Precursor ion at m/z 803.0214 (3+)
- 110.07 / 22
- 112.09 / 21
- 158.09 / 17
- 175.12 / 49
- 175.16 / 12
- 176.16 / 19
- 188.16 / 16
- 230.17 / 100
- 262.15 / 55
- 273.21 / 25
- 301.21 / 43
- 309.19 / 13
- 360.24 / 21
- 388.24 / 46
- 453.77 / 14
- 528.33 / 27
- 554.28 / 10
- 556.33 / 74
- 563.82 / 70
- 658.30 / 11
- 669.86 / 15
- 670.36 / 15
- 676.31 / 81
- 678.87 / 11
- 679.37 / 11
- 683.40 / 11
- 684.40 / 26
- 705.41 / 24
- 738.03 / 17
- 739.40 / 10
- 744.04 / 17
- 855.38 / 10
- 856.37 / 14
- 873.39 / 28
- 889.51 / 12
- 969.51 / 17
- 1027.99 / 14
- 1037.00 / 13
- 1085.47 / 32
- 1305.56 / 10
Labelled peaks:
ion	m/z
immonium H	110.07
immonium R-NH3	112.09
y1-NH3	158.09
y1	175.12
cleaved tag	230.17
y2	262.15
a1	273.21
b1	301.21
a2	360.24
b2	388.24
b7(2+)	453.77
a4	528.33
b4	556.33
b9-H3PO4(2+)	563.82
y6-H2O	658.30
b11-H3PO4(2+)	669.86
b11-H3PO4(2+) 13C	670.36
y6	676.31
y8-H3PO4	873.39
b7-NH3	889.51
y10-H3PO4	1085.47
Peptide candidates: {"[TMT6plex]-ASPAPPRHT[Phospho]PDQS[Phospho]PGMESR": "secure"}
Modified residues: a TMT 6/10/11-plex tag on the N-terminus, phosphorylation on T9 and phosphorylation on S13 | Elemental formula: C91[13C]4H154N29[15N]O37P2S | Calculated monoisotopic mass: 2406.0392 Da | Bond coverage: 7 of 18 | Protein match: G protein-regulated inducer of neurite outgrowth 1 (GPRIN1, Q7Z2K8) | Location: 52-70 | Species: Homo sapiens | Measured neutral mass: 2406.042 Da | Order not shown by the fragments: P3-A4, P5-R7, H8-S13, P14-E17

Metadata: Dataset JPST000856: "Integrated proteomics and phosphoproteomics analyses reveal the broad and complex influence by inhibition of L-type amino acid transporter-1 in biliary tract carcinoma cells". The sample originates from Homo sapiens. Recorded for this sample: strain: KKU-213; material: biliary tract cancer cells; extract: IMAC phosphopeptide enrichment. Cleaved with trypsin. Source instrument: Q Exactive.